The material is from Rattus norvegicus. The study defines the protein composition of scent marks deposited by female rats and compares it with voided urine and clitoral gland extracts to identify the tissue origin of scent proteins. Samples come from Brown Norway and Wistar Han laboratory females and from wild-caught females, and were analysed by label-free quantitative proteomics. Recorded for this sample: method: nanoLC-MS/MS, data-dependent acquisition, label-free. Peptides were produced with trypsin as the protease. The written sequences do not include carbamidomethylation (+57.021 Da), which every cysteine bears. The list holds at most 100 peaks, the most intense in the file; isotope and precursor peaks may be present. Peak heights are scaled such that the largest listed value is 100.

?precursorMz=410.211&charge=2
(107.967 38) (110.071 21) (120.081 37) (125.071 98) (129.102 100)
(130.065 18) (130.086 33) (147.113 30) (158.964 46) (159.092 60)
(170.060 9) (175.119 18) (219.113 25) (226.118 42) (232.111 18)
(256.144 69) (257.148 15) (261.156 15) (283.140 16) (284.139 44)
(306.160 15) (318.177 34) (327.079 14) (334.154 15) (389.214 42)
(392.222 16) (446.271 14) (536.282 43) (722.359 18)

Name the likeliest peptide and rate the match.
PWFAGNK
Posterior probability: 99%
Other candidates: none found

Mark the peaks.
120.08 imm(F)
129.10 y1-H2O
130.09 y1-NH3
147.11 y1
159.09 imm(W)
219.11 internal-FA
256.14 a2
257.15 a2 isotope
261.16 y2
284.14 b2
306.16 internal-WF-CO
318.18 y3
334.15 internal-WF
389.21 y4
536.28 y5
722.36 y6

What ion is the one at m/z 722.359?
What appears at m/z 722.359 is y6, namely the last 6 residues (WFAGNK), charge 1+.